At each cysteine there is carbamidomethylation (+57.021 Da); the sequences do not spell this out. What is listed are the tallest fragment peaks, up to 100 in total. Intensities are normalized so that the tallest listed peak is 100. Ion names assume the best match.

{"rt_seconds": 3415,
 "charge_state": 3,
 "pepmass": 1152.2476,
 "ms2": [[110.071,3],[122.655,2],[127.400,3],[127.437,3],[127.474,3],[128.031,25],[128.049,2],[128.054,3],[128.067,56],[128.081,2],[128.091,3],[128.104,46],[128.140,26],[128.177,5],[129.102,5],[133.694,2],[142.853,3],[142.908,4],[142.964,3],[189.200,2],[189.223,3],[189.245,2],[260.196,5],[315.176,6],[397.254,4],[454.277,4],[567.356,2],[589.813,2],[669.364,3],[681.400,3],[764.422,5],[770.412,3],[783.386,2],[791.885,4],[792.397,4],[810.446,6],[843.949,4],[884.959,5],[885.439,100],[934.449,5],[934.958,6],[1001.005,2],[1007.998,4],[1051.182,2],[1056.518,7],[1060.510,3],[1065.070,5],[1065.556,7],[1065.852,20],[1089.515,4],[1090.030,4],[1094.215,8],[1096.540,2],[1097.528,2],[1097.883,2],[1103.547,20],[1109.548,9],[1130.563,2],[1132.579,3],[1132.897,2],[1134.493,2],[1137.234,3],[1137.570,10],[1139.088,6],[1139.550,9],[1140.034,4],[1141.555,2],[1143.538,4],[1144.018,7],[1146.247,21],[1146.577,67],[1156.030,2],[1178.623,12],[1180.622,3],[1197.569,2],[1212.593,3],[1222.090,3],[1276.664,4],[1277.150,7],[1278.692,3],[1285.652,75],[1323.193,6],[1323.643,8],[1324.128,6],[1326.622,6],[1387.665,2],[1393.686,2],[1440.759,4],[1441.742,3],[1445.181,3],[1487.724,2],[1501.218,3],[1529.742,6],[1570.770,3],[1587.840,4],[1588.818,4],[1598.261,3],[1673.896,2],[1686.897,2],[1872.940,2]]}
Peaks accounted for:
ion	m/z
y2	260.20
y3	397.25
y4	454.28
y5	567.36
y6	681.40
y7	810.45
y10	1178.62
y10++	589.81
y12	1440.76
y13	1587.84
y14	1686.90
y14++	843.95
y16	1872.94
y17++	1001.01
y18++	1065.07
y22++	1285.65
y24++	1393.69
y28++	1570.77
b3	315.18
b7	669.36
b8	770.41
b9	885.44
b11	1096.54
b12	1197.57
b13	1326.62
b15++	791.89
b18++	934.45
b19++	1008.00
b20++	1089.52
b25++	1387.67
b27++	1501.22
b28++	1529.74
b29++	1598.26
y1-H2O	129.10
y22-H2O++	1276.66
y22-NH3++	1277.15
b15-NH3++	783.39
b21-NH3++	1130.56
prec-H2O+++	1146.25
prec-NH3+++	1146.58
immonium H	110.07
b18++ iso1	934.96
Putative IDs:
  TGRGPTVTDPNTEKQGEVFYVPRDENLGHLK - 99%
Mods: none
Precursor error: -1.9 ppm
Explained intensity: 51%
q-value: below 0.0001
Precursor neutral mass: 3453.721 Da
Residues the ladder does not order: T1-R3, G4-V7, P10-N11, G16-E17, P22-D24, L30-K31

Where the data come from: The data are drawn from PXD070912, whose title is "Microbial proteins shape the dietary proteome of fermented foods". Recorded for this sample: material: tempeh; extract: SDS lysate, S-Trap tryptic peptides. Protease used: trypsin. MS/MS on Orbitrap Exploris 480, fragmentation by HCD.